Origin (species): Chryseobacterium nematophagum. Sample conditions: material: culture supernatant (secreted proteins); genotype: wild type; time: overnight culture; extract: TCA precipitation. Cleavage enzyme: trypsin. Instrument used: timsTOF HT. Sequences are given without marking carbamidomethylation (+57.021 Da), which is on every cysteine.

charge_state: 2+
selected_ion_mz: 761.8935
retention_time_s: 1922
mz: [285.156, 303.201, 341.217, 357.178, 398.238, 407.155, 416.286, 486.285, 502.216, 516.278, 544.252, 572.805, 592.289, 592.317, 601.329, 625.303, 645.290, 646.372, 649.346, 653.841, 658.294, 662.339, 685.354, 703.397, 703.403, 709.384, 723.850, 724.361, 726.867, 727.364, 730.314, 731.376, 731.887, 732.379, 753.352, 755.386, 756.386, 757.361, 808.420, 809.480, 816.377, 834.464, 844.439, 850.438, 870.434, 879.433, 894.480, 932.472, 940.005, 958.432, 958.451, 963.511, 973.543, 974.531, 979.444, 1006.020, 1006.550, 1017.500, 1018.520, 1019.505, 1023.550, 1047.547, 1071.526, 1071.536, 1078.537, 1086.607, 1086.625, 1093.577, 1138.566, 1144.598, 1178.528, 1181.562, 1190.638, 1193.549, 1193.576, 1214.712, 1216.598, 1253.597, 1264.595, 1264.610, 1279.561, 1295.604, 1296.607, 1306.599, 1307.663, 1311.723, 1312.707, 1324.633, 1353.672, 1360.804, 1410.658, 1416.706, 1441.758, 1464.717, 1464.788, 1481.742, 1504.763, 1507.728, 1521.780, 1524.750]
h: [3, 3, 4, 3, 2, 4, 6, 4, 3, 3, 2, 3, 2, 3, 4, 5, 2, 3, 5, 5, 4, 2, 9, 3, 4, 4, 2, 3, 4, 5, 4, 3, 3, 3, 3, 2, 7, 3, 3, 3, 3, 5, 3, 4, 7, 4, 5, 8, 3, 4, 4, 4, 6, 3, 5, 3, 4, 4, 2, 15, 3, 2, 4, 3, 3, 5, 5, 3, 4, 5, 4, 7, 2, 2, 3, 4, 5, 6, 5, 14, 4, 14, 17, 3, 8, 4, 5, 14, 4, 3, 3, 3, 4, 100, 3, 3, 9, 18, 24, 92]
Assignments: 416.286: y4 | 646.372: y6 | 703.397: y7 | 932.472: y9 | 1019.505: y10 | 1296.607: y12 | 341.217: b3 | 1279.561: y12-17
Peptide matches:
1. IINYSNDGTQ[Deamidated]VGLK: 80%
Precursor neutral mass: 1521.772 Da